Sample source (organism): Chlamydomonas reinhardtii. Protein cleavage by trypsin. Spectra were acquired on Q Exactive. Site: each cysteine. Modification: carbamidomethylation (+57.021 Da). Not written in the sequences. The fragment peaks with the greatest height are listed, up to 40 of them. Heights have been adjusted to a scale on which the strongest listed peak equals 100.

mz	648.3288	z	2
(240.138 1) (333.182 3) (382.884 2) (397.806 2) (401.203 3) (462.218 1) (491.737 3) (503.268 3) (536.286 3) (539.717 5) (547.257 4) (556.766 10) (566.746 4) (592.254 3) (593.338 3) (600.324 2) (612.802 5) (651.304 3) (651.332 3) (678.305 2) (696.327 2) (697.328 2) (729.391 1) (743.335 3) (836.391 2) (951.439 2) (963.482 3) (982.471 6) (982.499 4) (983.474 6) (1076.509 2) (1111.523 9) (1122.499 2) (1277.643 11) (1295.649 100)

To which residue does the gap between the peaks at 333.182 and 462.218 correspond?
A gap of 129.036 fits glutamate (E), residue mass 129.043.

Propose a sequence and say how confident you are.
  ALEGTKFSEGEK	99%

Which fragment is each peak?
1295.649 [precursor], 1111.523 [y(10)], 983.474 [y(9) isotope], 982.471 [y(9)], 612.802 [y(11)++], 547.257 [y(10)-H2O++], 333.182 [y(3)], 963.482 [b(9)], 491.737 [y(9)++], 696.327 [y(6)], 678.305 [y(6)-H2O], 600.324 [b(6)], 462.218 [y(4)], 729.391 [b(7)-H2O]

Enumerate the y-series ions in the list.
y3, y4, y6, y9, y10 and y11.

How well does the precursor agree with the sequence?
Error +2.0 ppm vs. calculated m/z 648.3275.

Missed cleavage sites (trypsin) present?
Total missed: 1 (after K6).